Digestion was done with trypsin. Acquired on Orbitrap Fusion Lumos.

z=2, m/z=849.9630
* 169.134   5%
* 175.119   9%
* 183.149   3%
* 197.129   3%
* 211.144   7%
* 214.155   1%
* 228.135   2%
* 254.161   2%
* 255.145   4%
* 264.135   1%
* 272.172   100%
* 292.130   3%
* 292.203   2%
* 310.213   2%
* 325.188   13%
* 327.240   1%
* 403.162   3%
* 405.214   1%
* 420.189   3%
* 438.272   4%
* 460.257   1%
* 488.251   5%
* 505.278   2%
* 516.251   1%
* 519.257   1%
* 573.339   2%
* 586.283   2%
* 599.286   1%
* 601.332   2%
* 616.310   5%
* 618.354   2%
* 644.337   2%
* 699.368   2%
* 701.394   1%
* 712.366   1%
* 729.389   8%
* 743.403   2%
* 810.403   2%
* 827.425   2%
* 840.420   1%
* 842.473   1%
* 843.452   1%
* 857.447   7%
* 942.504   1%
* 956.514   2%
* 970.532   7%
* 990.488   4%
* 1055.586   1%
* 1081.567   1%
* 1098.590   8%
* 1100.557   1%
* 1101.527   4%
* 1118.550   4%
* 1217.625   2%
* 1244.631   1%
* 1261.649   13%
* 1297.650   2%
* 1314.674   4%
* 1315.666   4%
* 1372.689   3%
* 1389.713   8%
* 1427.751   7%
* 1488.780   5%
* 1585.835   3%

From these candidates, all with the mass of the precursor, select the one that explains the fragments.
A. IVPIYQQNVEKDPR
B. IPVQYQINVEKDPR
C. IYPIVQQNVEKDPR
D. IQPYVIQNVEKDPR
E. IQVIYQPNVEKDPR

B.

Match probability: 99%
Fragment assignments:
- 175.119: y1
- 272.172: y2
- 644.337: y5
- 743.403: y6
- 857.447: y7
- 970.532: y8
- 1098.590: y9
- 1261.649: y10
- 1389.713: y11
- 1488.780: y12
- 1585.835: y13
- 211.144: b2
- 310.213: b3
- 438.272: b4
- 601.332: b5
- 729.389: b6
- 842.473: b7
- 956.514: b8
- 1055.586: b9
- 1427.751: b12
- 254.161: y2-H2O
- 255.145: y2-NH3
- 840.420: y7-NH3
- 1081.567: y9-NH3
- 1244.631: y10-NH3
- 1372.689: y11-NH3
- 292.203: b3-H2O
- 712.366: b6-NH3
- 183.149: a2
- 573.339: a5
- 701.394: a6
- 169.134: internal PV-CO
- 197.129: internal PV
- 228.135: internal VQ
- 264.135: internal QY-CO
- 292.130: internal QY
- 325.188: internal PVQ
- 405.214: internal YQI
- 420.189: internal QYQ
- 488.251: internal PVQY
- 519.257: internal VQYQ
- 616.310: internal PVQYQ